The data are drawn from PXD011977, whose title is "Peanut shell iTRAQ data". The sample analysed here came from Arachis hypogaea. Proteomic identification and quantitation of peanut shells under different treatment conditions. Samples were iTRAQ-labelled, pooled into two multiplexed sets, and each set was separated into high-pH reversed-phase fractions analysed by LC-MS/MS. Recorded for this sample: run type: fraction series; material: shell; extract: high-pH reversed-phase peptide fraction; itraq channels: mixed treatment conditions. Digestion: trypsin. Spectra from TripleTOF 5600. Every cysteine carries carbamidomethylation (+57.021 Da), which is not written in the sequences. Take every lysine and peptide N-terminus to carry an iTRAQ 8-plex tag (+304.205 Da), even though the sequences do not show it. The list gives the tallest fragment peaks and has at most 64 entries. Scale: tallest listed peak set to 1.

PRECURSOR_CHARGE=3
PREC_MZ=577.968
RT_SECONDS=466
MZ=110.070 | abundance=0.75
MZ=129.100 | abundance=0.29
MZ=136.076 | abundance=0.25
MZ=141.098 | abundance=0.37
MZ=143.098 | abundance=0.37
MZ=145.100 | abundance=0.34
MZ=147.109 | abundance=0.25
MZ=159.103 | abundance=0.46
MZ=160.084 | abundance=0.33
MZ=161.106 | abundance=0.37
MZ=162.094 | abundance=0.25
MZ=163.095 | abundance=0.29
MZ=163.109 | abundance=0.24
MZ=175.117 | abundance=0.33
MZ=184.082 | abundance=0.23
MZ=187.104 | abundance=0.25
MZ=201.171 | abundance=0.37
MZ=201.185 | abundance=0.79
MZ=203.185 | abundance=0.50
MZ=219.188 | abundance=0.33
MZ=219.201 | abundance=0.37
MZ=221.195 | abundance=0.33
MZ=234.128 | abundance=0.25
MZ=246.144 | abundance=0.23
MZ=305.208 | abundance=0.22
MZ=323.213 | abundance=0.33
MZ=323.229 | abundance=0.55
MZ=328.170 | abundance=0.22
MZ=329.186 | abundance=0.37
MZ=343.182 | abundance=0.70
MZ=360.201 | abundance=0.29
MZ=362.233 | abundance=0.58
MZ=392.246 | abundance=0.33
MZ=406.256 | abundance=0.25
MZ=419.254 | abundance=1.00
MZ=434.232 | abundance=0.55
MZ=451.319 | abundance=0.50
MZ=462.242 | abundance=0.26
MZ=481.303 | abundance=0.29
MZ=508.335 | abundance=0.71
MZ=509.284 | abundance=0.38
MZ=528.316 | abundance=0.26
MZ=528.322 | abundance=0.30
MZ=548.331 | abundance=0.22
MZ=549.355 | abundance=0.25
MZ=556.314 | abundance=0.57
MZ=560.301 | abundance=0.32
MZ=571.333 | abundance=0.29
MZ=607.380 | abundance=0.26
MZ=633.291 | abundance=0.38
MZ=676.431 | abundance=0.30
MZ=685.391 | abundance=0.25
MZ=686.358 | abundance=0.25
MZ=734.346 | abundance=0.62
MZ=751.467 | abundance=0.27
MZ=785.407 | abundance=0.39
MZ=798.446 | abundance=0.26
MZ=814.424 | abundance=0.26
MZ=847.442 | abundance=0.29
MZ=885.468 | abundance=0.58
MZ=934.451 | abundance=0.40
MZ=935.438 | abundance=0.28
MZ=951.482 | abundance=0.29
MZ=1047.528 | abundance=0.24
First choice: GGHELSLTTGN[+0.9840]AGGR
Estimated confidence: 95%
Runners-up: none close
Elemental formula: C64[13C]7H118N23[15N]O26
Calculated monoisotopic mass: 1730.8854 Da
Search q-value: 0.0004
Protein: Superoxide dismutase [Cu-Zn] (Ahy_A03g016970, A0A445E4U2)
Taxon: Arachis hypogaea
Precursor neutral mass: 1730.882 Da
Residues whose order the peaks leave open: T9-N11, A12-G14
Assignments:
175.117  y1
360.201  y4
633.291  y7
734.346  y8
847.442  y9
934.451  y10
1047.528  y11
362.233  b1
419.254  b2
556.314  b3
343.182  b4(2+)
798.446  b5
885.468  b6
434.232  b6-H2O(2+)
528.322  a3
110.070  Imm-H